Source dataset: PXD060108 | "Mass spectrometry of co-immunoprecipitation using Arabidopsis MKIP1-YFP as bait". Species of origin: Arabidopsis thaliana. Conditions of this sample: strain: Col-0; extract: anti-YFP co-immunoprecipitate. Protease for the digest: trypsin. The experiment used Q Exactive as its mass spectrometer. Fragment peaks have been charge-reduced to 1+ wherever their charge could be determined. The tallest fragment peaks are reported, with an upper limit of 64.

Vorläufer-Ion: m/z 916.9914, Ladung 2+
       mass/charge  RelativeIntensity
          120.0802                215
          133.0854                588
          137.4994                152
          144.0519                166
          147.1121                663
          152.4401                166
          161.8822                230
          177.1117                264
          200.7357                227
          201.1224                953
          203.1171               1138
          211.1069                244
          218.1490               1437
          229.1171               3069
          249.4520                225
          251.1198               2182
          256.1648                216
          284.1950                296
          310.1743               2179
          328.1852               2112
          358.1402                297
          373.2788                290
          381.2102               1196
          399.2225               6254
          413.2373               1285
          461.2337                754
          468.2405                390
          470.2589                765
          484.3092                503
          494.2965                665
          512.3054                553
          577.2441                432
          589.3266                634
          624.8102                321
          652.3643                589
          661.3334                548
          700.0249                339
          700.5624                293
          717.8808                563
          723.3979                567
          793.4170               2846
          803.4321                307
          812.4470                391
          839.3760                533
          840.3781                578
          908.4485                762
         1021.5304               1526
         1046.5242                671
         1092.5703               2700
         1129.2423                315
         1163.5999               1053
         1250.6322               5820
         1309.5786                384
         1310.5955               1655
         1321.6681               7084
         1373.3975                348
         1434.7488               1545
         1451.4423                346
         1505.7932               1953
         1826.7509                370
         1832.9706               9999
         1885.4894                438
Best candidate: EVVAIASAALDGFKNEAK (firm)
Error: +0.1 ppm
Explained intensity: 79%
Residues whose order the peaks leave open: E1-V2, G12-F13, N15-E16
Fragment assignments:
| m/z | ion |
|---|---|
| 1832.9706 | parent |
| 1321.6681 | y(13) |
| 399.2225 | b(4) |
| 1250.6322 | y(12) |
| 229.1171 | b(2) |
| 793.4170 | y(7) |
| 1092.5703 | y(10) |
| 310.1743 | b(3)-H2O |
| 328.1852 | b(3) |
| 1505.7932 | y(15) |
| 1434.7488 | y(14) |
| 1021.5304 | y(9) |
| 218.1490 | y(2) |
| 381.2102 | b(4)-H2O |
| 1163.5999 | y(11) |
| 201.1224 | a(2) |
| 908.4485 | y(8) |
| 461.2337 | y(4) |
| 494.2965 | b(5)-H2O |
| 147.1121 | y(1) |
| 589.3266 | y(5) |
| 652.3643 | b(7)-H2O |
| 723.3979 | b(8)-H2O |
| 717.8808 | y(14) 2+ |
| 512.3054 | b(5) |
| 661.3334 | y(13) 2+ |
| 484.3092 | a(5) |
| 812.4470 | b(9) |
| 284.1950 | internal VAI |
| 211.1069 | b(2)-H2O |
| 256.1648 | internal AIA |
| 120.0802 | F immonium |